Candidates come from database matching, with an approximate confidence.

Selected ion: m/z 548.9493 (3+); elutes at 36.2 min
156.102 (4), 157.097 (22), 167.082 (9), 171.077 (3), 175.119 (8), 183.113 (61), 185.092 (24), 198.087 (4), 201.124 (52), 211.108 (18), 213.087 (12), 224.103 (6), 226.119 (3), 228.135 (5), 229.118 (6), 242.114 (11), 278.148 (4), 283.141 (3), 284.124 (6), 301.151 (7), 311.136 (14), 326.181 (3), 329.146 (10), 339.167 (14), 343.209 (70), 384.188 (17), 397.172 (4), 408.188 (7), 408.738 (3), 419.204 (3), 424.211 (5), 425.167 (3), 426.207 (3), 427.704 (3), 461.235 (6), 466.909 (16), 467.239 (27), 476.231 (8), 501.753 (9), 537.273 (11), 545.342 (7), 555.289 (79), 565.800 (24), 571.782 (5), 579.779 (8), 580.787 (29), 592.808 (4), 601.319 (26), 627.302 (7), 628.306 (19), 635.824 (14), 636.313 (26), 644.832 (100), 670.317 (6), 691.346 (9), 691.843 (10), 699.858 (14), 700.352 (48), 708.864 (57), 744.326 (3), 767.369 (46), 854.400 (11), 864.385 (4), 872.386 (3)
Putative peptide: EVQSAGQERDRLEK - 0.90
Formula: C66H113N23O26; Error: +2.0 ppm; Backbone bonds with an ion: 6 of 13; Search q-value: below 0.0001; Protein's organism: Ruegeria pomeroyi; Precursor neutral mass: 1643.826 Da
Interpreted peaks:
201.124	a2
211.108	b2-H2O
229.118	b2
339.167	b3-H2O
408.738	y6++
545.342	y4
565.800	y9++
592.808	y10-NH3++
601.319	y10++
635.824	y11-H2O++
644.832	y11++
699.858	y12-H2O++
700.352	y12-NH3++
708.864	y12++
Probably mixed in: SGPSPDPDPAR/2 at m/z 548.26, with y1 175.119, b3 242.114, b4 329.146, y3 343.209, y5 555.289, y6 670.317, y7 767.369, y8 854.400

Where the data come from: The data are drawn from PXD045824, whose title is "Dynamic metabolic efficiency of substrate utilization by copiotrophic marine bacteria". Organisms in this study: Alteromonas macleodii and Ruegeria pomeroyi DSS-3. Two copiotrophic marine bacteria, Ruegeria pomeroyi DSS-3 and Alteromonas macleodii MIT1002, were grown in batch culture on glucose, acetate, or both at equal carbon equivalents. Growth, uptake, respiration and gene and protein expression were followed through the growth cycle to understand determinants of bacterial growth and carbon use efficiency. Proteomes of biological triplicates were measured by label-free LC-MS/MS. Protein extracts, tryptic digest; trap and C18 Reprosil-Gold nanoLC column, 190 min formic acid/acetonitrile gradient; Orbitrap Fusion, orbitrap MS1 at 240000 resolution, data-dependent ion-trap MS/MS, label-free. Experimental condition: strain: DSS-3; material: cells; medium: acetate. Digest: trypsin. Note that the instrument was Orbitrap Fusion.